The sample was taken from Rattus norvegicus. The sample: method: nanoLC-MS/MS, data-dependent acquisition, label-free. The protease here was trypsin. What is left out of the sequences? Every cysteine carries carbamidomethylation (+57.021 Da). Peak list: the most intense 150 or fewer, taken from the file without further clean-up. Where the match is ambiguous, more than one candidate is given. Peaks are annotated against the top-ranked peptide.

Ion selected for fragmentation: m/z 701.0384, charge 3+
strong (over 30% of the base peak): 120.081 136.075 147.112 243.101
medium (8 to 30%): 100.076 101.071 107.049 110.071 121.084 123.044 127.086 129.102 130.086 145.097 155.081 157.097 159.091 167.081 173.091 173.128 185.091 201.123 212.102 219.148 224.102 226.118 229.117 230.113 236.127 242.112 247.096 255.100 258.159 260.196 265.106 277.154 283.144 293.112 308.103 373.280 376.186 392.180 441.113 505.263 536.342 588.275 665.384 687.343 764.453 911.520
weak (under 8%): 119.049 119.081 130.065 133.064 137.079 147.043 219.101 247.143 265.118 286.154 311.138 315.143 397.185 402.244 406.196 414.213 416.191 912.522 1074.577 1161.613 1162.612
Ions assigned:
147.112  y1 +K
260.196  y2 +I
373.280  y3 +L
536.342  y4 +Y
665.384  y5 +E
764.453  y6 +V
911.520  y7 +F
1074.577  y8 +Y
1161.613  y9 +S
173.091  b2 +AT
588.275  b5 +TQW
687.343  b6 +V
129.102  y1-H2O
130.086  y1-NH3
155.081  b2-H2O
145.097  a2
157.097  internal VG
167.081  internal PS-H2O
185.091  internal PS
201.123  internal VE-CO
212.102  internal TQ-H2O
219.148  internal FV-CO
224.102  internal GPS-H2O
229.117  internal VE
230.113  internal TQ
242.112  internal GPS
247.143  internal FV
258.159  internal WV-CO
265.118  internal EY-CO
277.154  internal YL
283.144  internal YF-CO
286.154  internal WV
293.112  internal EY
311.138  internal YF
315.143  internal QW
376.186  internal FVE
392.180  internal VEY
406.196  internal EYL
414.213  internal QWV
416.191  internal TQW
505.263  internal VEYL
101.071  imm(Q)
120.081  imm(F)
136.075  imm(Y)
159.091  imm(W)
121.084  imm(F) iso1
137.079  imm(Y) iso1
912.522  y7 iso1
1162.612  y9 iso1
Assignment: ATTQWVVGPSYFVEYLIK, 99%
Precursor mass error: +0.1 ppm | Source protein: Fetuin-B (Fetub, Q9QX79) | Residues: 196-213 | Organism: Rattus norvegicus | Order not shown by the fragments: A1-T2, T3-W5, V7-P9